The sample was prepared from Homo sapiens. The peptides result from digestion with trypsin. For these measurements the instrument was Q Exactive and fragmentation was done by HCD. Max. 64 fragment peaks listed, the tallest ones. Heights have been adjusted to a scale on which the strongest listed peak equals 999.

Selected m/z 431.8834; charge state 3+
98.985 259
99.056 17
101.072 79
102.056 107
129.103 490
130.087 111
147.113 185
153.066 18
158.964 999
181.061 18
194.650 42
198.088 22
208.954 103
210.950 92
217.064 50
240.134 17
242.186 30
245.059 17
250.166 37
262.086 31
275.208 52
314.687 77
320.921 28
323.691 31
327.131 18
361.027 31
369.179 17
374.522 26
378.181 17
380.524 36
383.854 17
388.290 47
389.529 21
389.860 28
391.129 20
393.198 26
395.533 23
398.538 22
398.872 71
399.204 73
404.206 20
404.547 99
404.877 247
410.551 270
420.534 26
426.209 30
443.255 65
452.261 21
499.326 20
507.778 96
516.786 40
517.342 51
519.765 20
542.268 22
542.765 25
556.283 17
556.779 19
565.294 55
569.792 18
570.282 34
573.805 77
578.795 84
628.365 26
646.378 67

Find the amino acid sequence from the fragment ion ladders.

For the precursor at m/z 431.8834 in charge state 3+, the neutral mass is 1292.628 Da.

y series, C-terminal end first, starting from the mass of water plus a proton (19.018):
y1 147.113: +128.095 = K
y2 275.208: +128.095 = K
y3 388.290: +113.082 = L/I
y4 517.342: +129.052 = E
y5 646.378: +129.036 = E
Last y -> MH+ (whole peptide): 647.26 = a gap (residues unknown)

b series read N-terminus first; origin at a proton (1.007):
b2 262.086: +261.079 = tentatively M(+15.99) + N, order unknown
b3 391.129: +129.043 = E

Given the precursor mass, the b ion at 391.129 and the y ion at 646.378 break bonds that are 257.14 apart: tentatively A + W, or E + K, or R + T, order unknown

These steps get as far as <261.079>E<257.14>EELKK, leaving the gaps open. L is written for L/I.

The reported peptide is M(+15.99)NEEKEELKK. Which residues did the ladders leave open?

261.079: M(+15.99)N, 261.078 by calculation
257.14: EK, 257.138 by calculation
Calculated mass 1292.628 Da; observed 1292.628 Da.

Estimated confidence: 99%
Ions assigned:
129.10,y1-H2O
410.55,precursor-CH4SO+++
147.11,y1
130.09,y1-NH3
102.06,immonium E
507.78,y8-H2O++
573.81,y9++
314.69,y5-H2O++
646.38,y5
443.26,y7-H2O++
565.29,y9-NH3++
275.21,y2
517.34,y4
388.29,y3
194.65,y3++
516.79,y8++
250.17,y4-H2O++
323.69,y5++
262.09,b2
426.21,precursor-NH3+++
628.37,y5-H2O
198.09,b2-CH4SO
452.26,y7++
391.13,b3
499.33,y4-H2O
327.13,b3-CH4SO
245.06,b2-NH3